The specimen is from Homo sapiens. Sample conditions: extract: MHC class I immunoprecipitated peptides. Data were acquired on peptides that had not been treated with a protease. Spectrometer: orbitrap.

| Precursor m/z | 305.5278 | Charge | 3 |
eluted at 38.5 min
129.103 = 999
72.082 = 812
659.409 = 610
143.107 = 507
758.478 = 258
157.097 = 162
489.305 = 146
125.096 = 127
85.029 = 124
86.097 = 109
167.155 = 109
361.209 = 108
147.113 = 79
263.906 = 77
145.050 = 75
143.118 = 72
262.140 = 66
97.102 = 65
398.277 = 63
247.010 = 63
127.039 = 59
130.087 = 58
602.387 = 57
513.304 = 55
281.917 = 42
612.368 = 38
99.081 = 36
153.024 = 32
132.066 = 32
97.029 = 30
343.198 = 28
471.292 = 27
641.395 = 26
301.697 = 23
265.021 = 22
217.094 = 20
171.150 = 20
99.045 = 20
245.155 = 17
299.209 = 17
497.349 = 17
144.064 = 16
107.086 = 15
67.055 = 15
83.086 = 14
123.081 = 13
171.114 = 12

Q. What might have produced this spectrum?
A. GVVGIKVDK (confidence 0.99)

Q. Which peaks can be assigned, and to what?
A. 72.082 = imm(V) | 86.097 = imm(L/I) | 129.103 = a2 | 130.087 = y1-NH3 | 143.118 = internal-GI-CO | 147.113 = y1 | 157.097 = b2 | 171.114 = internal-GI | 245.155 = y4^2 | 262.140 = y2 | 299.209 = internal-GIK | 301.697 = y5^2 | 343.198 = y3-H2O | 361.209 = y3 | 398.277 = internal-VGIK | 471.292 = y4-H2O | 489.305 = y4 | 602.387 = y5 | 641.395 = y6-H2O | 659.409 = y6 | 758.478 = y7

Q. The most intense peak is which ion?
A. The peak at m/z 129.103 is assigned to a2, which represents the first 2 residues (GV), charge 1+, minus CO.